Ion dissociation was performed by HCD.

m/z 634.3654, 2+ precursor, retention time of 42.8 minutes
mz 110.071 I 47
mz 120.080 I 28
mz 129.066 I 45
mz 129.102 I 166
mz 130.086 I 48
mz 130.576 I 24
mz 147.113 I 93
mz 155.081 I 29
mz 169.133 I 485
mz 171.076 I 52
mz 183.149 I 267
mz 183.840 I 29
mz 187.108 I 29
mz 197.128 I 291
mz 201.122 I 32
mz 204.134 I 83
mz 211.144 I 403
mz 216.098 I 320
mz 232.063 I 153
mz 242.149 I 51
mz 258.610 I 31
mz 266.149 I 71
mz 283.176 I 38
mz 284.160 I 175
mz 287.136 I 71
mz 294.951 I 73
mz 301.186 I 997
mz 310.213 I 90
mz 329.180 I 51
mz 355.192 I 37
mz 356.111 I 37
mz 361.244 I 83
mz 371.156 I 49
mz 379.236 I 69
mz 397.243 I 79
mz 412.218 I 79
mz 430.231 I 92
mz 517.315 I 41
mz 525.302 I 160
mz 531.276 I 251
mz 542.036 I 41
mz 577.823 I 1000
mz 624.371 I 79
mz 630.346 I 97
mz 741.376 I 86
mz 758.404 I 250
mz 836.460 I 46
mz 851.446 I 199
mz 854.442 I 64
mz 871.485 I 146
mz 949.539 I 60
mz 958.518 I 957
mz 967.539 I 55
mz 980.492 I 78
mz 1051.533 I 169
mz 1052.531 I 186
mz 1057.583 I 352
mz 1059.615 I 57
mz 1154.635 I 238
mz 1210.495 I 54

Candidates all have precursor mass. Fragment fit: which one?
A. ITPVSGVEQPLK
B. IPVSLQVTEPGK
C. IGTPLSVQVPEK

B fits best.

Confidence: firm, 99%
Explained peaks: y1-H2O+ 129.102 | y1-NH3+ 130.086 | y1+ 147.113 | int PG 155.081 | int PV-CO 169.133 | a2+ 183.149 | y2-NH3+ 187.108 | int PV 197.128 | int SL 201.122 | y2+ 204.134 | b2+ 211.144 | int LQ 242.149 | y3-H2O+ 283.176 | y3-NH3+ 284.160 | y3+ 301.186 | b3+ 310.213 | int SLQ 329.180 | b4-H2O+ 379.236 | b4+ 397.243 | y4-H2O+ 412.218 | y4+ 430.231 | int PVSLQ 525.302 | y5+ 531.276 | y11++ 577.823 | int PVSLQV 624.371 | y6+ 630.346 | y7-NH3+ 741.376 | y7+ 758.404 | y8+ 871.485 | b9-H2O+ 949.539 | y9+ 958.518 | b9+ 967.539 | y10+ 1057.583 | y11+ 1154.635